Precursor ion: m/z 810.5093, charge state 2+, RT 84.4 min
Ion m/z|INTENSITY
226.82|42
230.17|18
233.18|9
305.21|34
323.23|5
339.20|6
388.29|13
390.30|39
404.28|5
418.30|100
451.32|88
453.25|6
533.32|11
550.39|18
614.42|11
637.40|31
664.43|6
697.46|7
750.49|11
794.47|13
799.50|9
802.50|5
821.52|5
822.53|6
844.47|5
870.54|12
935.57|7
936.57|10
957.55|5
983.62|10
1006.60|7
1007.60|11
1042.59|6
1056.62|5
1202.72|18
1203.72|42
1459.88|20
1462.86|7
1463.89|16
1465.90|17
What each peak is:
m/z 451.32: y1
m/z 637.40: y2
m/z 750.49: y3
m/z 821.52: y4
m/z 935.57: y5
m/z 1006.60: y6
m/z 1202.72: y8
m/z 418.30: b1
m/z 614.42: b3
m/z 799.50: b5
m/z 870.54: b6
m/z 983.62: b7
m/z 390.30: a1
m/z 453.25: internal PVANA
m/z 305.21: cleaved tag
Best match: [TMTpro]-LPVANALWK[TMTpro]
Confidence: very high
Next best: none
Modified residues: a TMTpro tag on the N-terminus and a TMTpro tag on K9
Precursor mass error: -1.0 ppm
Share of listed intensity explained: 56%
Backbone bonds with an ion: 7 of 8
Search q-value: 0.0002

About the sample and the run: Peptides were generated by digestion with trypsin. The experiment used Orbitrap Fusion Lumos as its mass spectrometer.